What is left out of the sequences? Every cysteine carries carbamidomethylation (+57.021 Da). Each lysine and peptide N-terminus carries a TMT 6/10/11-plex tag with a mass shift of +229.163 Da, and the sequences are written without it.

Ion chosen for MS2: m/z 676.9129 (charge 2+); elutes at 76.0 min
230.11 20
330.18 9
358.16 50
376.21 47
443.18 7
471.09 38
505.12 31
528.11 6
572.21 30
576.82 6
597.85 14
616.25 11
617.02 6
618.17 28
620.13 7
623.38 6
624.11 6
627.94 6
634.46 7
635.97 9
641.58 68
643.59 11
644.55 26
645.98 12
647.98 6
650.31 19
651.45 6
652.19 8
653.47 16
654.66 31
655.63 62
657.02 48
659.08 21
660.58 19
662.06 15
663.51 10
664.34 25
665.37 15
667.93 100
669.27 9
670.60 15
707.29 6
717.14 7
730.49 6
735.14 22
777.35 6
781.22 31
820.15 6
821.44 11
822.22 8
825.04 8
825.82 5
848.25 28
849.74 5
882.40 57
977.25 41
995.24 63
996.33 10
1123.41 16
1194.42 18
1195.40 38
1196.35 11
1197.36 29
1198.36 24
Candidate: QLTYLEK
Chance of being right: 0.99
Modified residues: only the fixed ones | Formula: C57[13C]8H107N11[15N]2O17 | Backbone bonds with an ion: 6 of 6 | Taxon: Mus musculus | Measured neutral mass: 1351.811 Da | Order taken from the database: none
Annotation:
- 330.18: a1
- 358.16: b1
- 376.21: y1
- 443.18: a2
- 471.09: b2
- 505.12: y2
- 572.21: b3
- 618.17: y3
- 667.93: prec-H2O^2
- 707.29: a4
- 717.14: b4-H2O
- 735.14: b4
- 781.22: y4
- 848.25: b5
- 882.40: y5
- 977.25: b6
- 995.24: y6
- 996.33: y6 13C

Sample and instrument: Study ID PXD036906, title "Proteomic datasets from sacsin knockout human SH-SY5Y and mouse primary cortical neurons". The sample was taken from Mus musculus. The peptides come from proteins digested with trypsin. Fragment ions were generated by CID. Low-resolution MS/MS; allow 0.5 m/z on fragment masses.